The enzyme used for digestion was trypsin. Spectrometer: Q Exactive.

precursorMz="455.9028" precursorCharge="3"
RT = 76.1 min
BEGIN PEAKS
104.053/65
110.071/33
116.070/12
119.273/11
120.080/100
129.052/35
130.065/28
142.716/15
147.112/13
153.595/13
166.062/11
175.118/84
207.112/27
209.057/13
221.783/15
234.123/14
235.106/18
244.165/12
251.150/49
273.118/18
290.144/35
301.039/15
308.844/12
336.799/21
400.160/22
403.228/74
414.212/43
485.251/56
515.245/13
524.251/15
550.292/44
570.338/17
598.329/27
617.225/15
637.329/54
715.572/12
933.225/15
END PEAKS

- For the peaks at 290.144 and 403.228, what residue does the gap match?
  They sit 113.084 apart, and that matches leucine or isoleucine (L/I) (residue mass 113.084).

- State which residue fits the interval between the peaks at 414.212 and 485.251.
  The difference is 71.039, which corresponds to alanine (A), residue mass 71.037.

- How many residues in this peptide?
  Length: 11 residues.

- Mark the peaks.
  175.12 [y1+ +R], 290.14 [y2+ +D], 403.23 [y3+ +L], 550.29 [y4+ +F], 637.33 [y5+ +S], 251.15 [b2+ +LH], 414.21 [b3+ +Y], 485.25 [b4+ +A], 598.33 [b5+ +L], 273.12 [y2-NH3+], 234.12 [b4-H2O++], 570.34 [a5+], 207.11 [int. YA-CO], 235.11 [int. YA], 104.05 [imm. M], 110.07 [imm. H], 120.08 [imm. F]

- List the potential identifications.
    LHYALMSFLDR (99%)

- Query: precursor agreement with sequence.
  The m/z should be 455.9043 in theory, so the error is -3.3 ppm.

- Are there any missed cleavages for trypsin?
  Missed cleavages: none.